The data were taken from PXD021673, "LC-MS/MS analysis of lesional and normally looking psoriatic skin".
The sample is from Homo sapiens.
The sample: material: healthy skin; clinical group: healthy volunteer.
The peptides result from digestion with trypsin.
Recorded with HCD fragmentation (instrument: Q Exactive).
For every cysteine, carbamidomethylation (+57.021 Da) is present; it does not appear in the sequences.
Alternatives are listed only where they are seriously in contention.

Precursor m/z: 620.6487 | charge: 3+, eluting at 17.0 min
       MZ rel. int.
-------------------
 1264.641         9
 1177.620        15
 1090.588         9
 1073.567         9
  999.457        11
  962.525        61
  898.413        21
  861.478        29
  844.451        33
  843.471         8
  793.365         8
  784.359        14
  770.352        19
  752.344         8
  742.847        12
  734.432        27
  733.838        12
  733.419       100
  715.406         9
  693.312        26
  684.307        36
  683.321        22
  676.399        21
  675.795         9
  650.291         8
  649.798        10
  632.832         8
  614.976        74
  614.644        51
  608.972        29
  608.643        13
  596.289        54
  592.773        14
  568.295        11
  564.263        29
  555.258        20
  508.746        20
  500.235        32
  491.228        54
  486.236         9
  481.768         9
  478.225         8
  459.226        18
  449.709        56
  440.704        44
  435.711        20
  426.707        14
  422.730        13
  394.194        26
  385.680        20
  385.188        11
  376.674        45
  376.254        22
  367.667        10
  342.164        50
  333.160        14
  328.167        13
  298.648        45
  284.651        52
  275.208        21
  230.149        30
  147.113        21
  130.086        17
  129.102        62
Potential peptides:
1) GRASSHSSQTQGGGSVTKK: almost certain
PTMs: none; Molecular formula: C73H126N28O29; Calculated monoisotopic mass: 1858.9246 Da; Share of listed intensity explained: 83%; Cleavages seen: 13 of 18; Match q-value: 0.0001; Source protein: Prelamin-A/C (LMNA, P02545); Location: 400-418; Species: Homo sapiens; Residues whose order the peaks leave open: G1-S5
Ions assigned:
* 129.102 = y1-H2O
* 130.086 = y1-NH3
* 147.113 = y1
* 230.149 = int. TK
* 275.208 = y2
* 298.648 = b6²⁺
* 333.160 = b7-H2O²⁺
* 342.164 = b7²⁺
* 376.254 = y3
* 376.674 = b8-H2O²⁺
* 385.680 = b8²⁺
* 422.730 = y9-NH3²⁺
* 440.704 = b9-H2O²⁺
* 449.709 = b9²⁺
* 459.226 = b5
* 481.768 = y10²⁺
* 491.228 = b10-H2O²⁺
* 500.235 = b10²⁺
* 555.258 = b11-H2O²⁺
* 564.263 = b11²⁺
* 568.295 = a6
* 592.773 = b12²⁺
* 596.289 = b6
* 614.644 = precursor-H2O³⁺
* 614.976 = precursor-NH3³⁺
* 632.832 = y13²⁺
* 649.798 = b14²⁺
* 676.399 = y7
* 683.321 = b7
* 684.307 = b15-H2O²⁺
* 693.312 = b15²⁺
* 715.406 = y8-H2O
* 733.419 = y8
* 733.838 = b16-H2O²⁺
* 742.847 = b16²⁺
* 752.344 = b8-H2O
* 770.352 = b8
* 784.359 = b17-H2O²⁺
* 793.365 = b17²⁺
* 843.471 = y9-H2O
* 844.451 = y9-NH3
* 861.478 = y9
* 898.413 = b9
* 962.525 = y10
* 999.457 = b10
* 1073.567 = y11-NH3
* 1090.588 = y11
* 1177.620 = y12
* 1264.641 = y13